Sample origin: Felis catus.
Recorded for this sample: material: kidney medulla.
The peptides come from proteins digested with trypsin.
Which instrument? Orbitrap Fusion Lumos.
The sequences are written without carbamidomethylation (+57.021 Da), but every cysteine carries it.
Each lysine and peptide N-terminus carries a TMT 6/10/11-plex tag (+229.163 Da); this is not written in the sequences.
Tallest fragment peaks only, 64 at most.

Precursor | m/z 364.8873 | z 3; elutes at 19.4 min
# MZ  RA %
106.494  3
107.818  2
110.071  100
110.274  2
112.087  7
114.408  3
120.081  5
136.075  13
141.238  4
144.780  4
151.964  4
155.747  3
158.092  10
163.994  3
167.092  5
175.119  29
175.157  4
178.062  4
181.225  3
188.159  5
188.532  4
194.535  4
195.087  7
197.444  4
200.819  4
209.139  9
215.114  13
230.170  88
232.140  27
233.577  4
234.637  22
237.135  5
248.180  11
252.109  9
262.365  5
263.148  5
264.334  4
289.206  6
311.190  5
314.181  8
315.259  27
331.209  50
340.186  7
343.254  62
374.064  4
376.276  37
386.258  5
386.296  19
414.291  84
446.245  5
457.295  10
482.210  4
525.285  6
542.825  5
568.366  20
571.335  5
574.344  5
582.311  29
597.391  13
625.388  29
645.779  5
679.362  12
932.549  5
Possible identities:
1. LAPGGHVGR 99%
PTMs: only the fixed ones
Elemental formula: C45[13C]4H82N15[15N]O12
Precursor error: -0.2 ppm
Explained intensity: 78%
Backbone bonds with an ion: 8 of 8
Protein match: Large ribosomal subunit protein uL4 (RPL4, A0ABI7XSW3)
Species: Felis catus
Residues the ladder does not order: none
Peaks accounted for:
* 175.119 = y1
* 232.140 = y2
* 331.209 = y3
* 234.637 = y4^2
* 525.285 = y5
* 263.148 = y5^2
* 582.311 = y6
* 679.362 = y7
* 340.186 = y7^2
* 343.254 = b1
* 414.291 = b2
* 568.366 = b4
* 625.388 = b5
* 158.092 = y1-NH3
* 215.114 = y2-NH3
* 314.181 = y3-NH3
* 315.259 = a1
* 386.296 = a2
* 597.391 = a5
* 167.092 = internal GH-CO
* 195.087 = internal GH
* 209.139 = internal HV-CO
* 237.135 = internal HV
* 252.109 = internal GGH
* 110.071 = immonium H
* 112.087 = immonium R-NH3
* 230.170 = whole tag